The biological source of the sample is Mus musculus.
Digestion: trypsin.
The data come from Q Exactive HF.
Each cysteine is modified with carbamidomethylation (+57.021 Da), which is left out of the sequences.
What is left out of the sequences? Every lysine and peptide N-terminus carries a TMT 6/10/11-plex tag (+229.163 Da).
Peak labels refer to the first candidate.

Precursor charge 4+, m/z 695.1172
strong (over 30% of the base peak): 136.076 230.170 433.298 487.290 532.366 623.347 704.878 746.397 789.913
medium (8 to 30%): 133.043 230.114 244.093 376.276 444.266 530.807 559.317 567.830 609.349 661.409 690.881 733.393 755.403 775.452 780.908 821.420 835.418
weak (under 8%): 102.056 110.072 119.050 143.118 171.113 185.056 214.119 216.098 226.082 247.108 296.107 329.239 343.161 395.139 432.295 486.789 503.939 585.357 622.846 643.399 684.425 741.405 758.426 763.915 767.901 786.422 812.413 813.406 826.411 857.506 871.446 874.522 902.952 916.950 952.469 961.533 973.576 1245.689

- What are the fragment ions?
  102.056 imm E, 133.043 imm C(cam), 136.076 imm Y, 143.118 int. AV-CO, 171.113 int. AV, 214.119 int. VN, 216.098 int. NE-CO, 226.082 int. NE-H2O, 230.170 tag ion, 244.093 int. NE, 329.239 b1, 343.161 int. VNE, 376.276 y1, 395.139 int. CYA, 433.298 y2, 444.266 b2, 487.290 b5++, 530.807 b6++, 532.366 y3, 559.317 b7++, 623.347 b8++, 643.399 y4-H2O, 661.409 y4, 704.878 b9++, 746.397 b10-H2O++, 755.403 b10++, 758.426 y5-NH3, 775.452 y5, 826.411 b11-H2O++, 835.418 b11++, 874.522 y6, 916.950 b12++, 952.469 b13++, 973.576 b5, 1245.689 b8

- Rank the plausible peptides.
  VDKGDSGQYTCYAVNEVGK
ID confidence: 99%